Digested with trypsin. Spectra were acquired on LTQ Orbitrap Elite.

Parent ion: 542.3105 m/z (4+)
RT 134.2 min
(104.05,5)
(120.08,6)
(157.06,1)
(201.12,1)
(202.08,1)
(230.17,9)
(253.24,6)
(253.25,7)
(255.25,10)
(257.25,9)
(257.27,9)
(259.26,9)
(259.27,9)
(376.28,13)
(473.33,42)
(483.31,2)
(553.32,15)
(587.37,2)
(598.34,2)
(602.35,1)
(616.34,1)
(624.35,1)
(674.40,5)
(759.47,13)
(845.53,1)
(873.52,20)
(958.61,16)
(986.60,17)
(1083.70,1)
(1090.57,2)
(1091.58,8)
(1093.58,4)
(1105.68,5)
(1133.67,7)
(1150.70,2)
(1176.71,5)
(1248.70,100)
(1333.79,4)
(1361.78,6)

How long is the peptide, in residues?
It contains 13 residues.

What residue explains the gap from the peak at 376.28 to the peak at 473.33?
A gap of 97.05 fits proline (P), residue mass 97.05.

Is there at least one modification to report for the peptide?
Yes - a TMT 6/10/11-plex tag on the N-terminus, a TMT 6/10/11-plex tag on K2 and a TMT 6/10/11-plex tag on K13.

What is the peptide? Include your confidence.
1. [TMT6plex]-GK[TMT6plex]DNLFDLMSNPK[TMT6plex]	0.99

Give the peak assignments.
m/z 1248.70: b7
m/z 473.33: y2
m/z 873.52: b4
m/z 986.60: b5
m/z 958.61: a5
m/z 376.28: y1
m/z 759.47: b3
m/z 230.17: intact tag
m/z 1133.67: b6
m/z 1361.78: b8
m/z 120.08: imm(F)
m/z 674.40: y4
m/z 1105.68: a6
m/z 104.05: imm(M)
m/z 1333.79: a8
m/z 587.37: y3
m/z 845.53: a4
m/z 616.34: b7-17^2+
m/z 202.08: internal SN